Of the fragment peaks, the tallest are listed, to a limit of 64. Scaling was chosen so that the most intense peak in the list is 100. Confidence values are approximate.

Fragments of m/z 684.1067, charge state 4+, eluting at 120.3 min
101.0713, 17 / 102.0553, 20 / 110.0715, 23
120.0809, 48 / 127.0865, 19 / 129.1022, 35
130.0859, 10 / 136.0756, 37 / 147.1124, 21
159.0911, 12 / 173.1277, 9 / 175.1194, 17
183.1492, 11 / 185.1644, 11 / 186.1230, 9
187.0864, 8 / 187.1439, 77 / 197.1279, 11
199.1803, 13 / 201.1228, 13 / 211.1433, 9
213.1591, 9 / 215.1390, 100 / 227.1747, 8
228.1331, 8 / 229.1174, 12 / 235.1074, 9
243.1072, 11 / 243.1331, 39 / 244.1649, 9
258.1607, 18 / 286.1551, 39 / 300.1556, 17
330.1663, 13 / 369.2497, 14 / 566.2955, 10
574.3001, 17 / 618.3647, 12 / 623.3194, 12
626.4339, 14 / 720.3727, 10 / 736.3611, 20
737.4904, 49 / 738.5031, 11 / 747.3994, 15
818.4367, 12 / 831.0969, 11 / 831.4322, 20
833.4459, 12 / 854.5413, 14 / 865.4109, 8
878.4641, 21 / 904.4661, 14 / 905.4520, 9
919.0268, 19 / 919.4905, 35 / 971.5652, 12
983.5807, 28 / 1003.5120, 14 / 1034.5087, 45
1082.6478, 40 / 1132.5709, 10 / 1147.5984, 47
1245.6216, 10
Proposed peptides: {"LEGELVAHEPAVQNVLDTAESLRDK": "strong, 90%"}
Mass error: -0.1 ppm | Explained intensity: 41% | Bond coverage: 10 of 24 | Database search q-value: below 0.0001 | Protein: Spectrin alpha chain, erythrocytic 1 (Spta1, P08032) | Location: 1756-1780 | Taxon: Mus musculus | Observed mass: 2732.398 Da
Fragment assignments: immonium Q 101.0713, immonium E 102.0553, immonium H 110.0715, y1-H2O 129.1022, y1-NH3 130.0859, y1 147.1124, a2 215.1390, b2 243.1331, b3 300.1556, LDT internal 330.1663, y10++ 574.3001, b12++ 623.3194, y6 747.3994, y7 818.4367, y23+++ 831.0969, b8-H2O 831.4322, y16++ 878.4641, y8 919.4905, y9 1034.5087, y10 1147.5984

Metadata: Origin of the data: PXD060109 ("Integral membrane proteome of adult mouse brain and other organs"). Organism(s): Mus musculus. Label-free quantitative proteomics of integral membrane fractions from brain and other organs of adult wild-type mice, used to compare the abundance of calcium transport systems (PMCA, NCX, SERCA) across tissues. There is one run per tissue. Sample details: genotype: wild type; material: lung; extract: integral membrane fraction (carbonate-extracted); time: adult. Enzymatic digestion was performed using trypsin.